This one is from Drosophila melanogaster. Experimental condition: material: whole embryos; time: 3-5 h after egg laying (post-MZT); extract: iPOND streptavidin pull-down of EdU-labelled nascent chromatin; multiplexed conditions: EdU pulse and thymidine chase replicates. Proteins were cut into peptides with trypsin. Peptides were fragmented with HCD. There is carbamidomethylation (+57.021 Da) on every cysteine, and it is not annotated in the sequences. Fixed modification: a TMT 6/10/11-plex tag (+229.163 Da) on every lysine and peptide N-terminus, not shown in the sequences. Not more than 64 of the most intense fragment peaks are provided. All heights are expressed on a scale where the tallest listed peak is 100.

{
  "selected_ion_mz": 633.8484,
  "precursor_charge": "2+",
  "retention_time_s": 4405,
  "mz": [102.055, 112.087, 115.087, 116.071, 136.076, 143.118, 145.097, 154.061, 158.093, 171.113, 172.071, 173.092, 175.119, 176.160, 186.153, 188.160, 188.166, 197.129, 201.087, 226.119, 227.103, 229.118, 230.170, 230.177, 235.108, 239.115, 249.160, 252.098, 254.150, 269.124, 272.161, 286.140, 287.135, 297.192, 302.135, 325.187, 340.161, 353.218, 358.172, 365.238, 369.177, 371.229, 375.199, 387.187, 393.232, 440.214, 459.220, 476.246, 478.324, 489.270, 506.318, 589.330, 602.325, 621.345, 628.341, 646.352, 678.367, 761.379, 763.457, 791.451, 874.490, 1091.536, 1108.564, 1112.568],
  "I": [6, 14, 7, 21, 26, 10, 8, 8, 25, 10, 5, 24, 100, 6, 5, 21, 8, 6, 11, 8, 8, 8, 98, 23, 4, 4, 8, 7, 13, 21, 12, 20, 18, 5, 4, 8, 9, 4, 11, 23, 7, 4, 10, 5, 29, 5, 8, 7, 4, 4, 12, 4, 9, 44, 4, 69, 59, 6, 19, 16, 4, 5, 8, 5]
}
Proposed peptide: YLDGLTAER
Chance of being right: 0.99
Modifications: only the fixed ones
Calculated mass: 1265.6819 Da
Bonds covered: 7 of 8
Neutral mass: 1265.682 Da
Explained peaks: 102.055 [imm. E], 112.087 [imm. R-NH3], 136.076 [imm. Y], 143.118 [internal GL-CO], 145.097 [internal TA-CO], 158.093 [y1-NH3], 171.113 [internal GL], 173.092 [internal TA], 175.119 [y1], 201.087 [internal AE], 229.118 [internal LD], 230.170 [intact tag], 254.150 [internal GLT-H2O], 272.161 [internal GLT], 286.140 [internal LDG], 287.135 [y2-NH3], 302.135 [internal TAE], 358.172 [y3-NH3], 365.238 [a1], 375.199 [y3], 387.187 [internal DGLT], 393.232 [b1], 459.220 [y4-NH3], 476.246 [y4], 478.324 [a2], 506.318 [b2], 589.330 [y5], 621.345 [b3], 628.341 [y6-H2O], 646.352 [y6], 678.367 [b4], 761.379 [y7], 763.457 [a5], 791.451 [b5], 874.490 [b6-H2O]